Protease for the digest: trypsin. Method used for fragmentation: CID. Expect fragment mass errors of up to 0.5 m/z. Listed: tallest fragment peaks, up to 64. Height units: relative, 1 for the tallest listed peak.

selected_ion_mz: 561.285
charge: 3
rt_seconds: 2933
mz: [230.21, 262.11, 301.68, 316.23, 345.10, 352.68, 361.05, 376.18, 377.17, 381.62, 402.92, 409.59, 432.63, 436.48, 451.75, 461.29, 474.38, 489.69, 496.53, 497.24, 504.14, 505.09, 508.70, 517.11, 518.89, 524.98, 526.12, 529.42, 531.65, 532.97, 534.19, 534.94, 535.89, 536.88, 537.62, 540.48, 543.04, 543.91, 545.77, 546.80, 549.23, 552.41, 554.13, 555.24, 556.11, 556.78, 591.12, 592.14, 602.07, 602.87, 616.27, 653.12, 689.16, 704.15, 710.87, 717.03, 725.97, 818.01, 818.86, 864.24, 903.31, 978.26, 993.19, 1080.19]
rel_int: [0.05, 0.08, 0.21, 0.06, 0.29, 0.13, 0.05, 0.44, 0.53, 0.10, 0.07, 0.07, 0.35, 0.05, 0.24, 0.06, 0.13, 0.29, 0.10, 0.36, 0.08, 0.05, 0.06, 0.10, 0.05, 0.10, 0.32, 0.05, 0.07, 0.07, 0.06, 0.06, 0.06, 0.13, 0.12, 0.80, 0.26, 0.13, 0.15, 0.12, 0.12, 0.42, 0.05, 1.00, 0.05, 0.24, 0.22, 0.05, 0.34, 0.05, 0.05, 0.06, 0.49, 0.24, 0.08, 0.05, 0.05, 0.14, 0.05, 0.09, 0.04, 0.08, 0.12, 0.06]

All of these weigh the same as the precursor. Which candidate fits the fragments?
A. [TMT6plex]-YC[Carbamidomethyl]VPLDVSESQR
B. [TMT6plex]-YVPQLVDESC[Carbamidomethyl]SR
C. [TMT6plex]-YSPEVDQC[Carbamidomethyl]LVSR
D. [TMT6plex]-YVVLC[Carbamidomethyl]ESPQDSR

D = [TMT6plex]-YVVLC[Carbamidomethyl]ESPQDSR. Number of matched b and y ions: 2 for A, 4 for B, 5 for C and 17 for D.

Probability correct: 99%
Fragment assignments:
y(2): 262.11
y(3): 377.17
y(5): 602.07
y(5)++: 301.68
y(6): 689.16
y(6)++: 345.10
y(7): 818.01
y(7)++: 409.59
y(8): 978.26
y(8)++: 489.69
b(3): 591.12
b(4): 704.15
b(4)++: 352.68
b(5): 864.24
b(5)++: 432.63
b(6): 993.19
b(6)++: 497.24
b(7): 1080.19
b(7)++: 540.48
b(9)++: 653.12
b(10)++: 710.87
b(7)-H2O++: 531.65
precursor-H2O+++: 555.24
b(3) isotope: 592.14
y(5) isotope: 602.87
y(7) isotope: 818.86